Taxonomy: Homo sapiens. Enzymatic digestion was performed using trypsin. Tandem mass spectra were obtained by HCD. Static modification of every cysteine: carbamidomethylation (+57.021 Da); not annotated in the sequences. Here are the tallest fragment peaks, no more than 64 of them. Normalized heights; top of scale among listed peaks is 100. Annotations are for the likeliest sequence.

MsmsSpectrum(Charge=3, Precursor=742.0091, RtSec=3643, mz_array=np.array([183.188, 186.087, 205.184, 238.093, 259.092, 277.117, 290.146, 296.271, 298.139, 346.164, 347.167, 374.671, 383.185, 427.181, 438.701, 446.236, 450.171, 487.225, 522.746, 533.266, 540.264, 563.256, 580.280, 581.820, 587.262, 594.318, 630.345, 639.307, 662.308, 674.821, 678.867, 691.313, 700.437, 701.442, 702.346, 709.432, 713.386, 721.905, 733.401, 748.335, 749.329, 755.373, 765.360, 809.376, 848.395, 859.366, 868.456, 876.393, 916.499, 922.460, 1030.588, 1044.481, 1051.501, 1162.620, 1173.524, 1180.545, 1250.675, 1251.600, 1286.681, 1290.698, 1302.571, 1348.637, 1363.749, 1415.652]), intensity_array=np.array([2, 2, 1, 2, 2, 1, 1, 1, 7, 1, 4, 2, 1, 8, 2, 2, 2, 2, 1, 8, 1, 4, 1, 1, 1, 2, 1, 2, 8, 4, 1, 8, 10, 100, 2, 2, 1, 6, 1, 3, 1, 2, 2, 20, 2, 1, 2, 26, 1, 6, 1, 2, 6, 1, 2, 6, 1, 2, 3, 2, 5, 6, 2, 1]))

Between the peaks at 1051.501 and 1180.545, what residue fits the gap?
Subtraction gives 129.044, which matches the residue mass of glutamate (E) (129.043).

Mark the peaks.
QG internal at 186.087, b2 at 238.093, EE internal at 259.092, FE internal at 277.117, y2 at 290.146, PAE internal at 298.139, b6(2+) at 346.164, y3 at 347.167, b7(2+) at 374.671, PAEE internal at 427.181, b8(2+) at 438.701, y4 at 446.236, b4 at 450.171, b9(2+) at 487.225, b10(2+) at 522.746, y5 at 533.266, PAEEI internal at 540.264, b5 at 563.256, b11(2+) at 587.262, PDLQGQ internal at 639.307, y6 at 662.308, y12(2+) at 674.821, b6 at 691.313, b7 at 748.335, y7 at 809.376, a8 at 848.395, b8-17 at 859.366, b8 at 876.393, y8 at 922.460, b10 at 1044.481, y9 at 1051.501, b11 at 1173.524, y10 at 1180.545, b12 at 1302.571, y12 at 1348.637, b13 at 1415.652

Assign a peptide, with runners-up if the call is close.
[+43.0058]-GHPDLQGQPAEEIFESVGDR, probability 0.99

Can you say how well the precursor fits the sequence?
The computed m/z is 742.0137; the error is therefore -6.2 ppm.